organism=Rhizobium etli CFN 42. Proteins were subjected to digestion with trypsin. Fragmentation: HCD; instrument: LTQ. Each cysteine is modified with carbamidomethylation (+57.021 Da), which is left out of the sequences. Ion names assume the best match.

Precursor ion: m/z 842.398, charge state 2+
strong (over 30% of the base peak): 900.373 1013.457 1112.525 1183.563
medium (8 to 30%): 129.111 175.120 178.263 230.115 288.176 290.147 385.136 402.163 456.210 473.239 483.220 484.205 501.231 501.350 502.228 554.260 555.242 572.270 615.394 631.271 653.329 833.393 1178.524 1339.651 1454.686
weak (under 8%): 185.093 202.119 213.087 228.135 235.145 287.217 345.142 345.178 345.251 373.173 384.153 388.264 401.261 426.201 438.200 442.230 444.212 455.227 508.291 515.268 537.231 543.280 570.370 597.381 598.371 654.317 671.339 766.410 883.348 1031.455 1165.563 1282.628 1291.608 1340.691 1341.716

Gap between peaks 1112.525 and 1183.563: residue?
A gap of 71.038 fits alanine (A), residue mass 71.037.

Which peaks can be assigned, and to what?
175.120 y1 +R, 290.147 y2 +D, 502.228 y4 +PD, 631.271 y5 +E, 900.373 y8 +GPD, 1013.457 y9 +I, 1112.525 y10 +V, 1183.563 y11 +A, 1282.628 y12 +V, 1339.651 y13 +G, 1454.686 y14 +D, 230.115 b2 +QT, 345.142 b3 +D, 402.163 b4 +G, 501.231 b5 +V, 572.270 b6 +A, 671.339 b7 +V, 883.348 y8-NH3, 1165.563 y11-H2O, 213.087 b2-NH3, 384.153 b4-H2O, 385.136 b4-NH3, 483.220 b5-H2O, 484.205 b5-NH3, 554.260 b6-H2O, 555.242 b6-NH3, 653.329 b7-H2O, 654.317 b7-NH3, 766.410 b8-H2O, 202.119 a2, 473.239 a5, 833.393 parent-H2O^2, 228.135 internal GVA, 373.173 internal TDGV

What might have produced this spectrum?
QTDGVAVIGPDEPDDR (0.99)

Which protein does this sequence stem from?
Probable sarcosine oxidase protein (RHE_CH02857, Q2K6B1), residues 26 to 41.

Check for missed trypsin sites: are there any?
Zero missed sites.

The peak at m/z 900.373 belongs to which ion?
At m/z 900.373 the ion is y8, which denotes the last 8 residues (GPDEPDDR), charge 1+.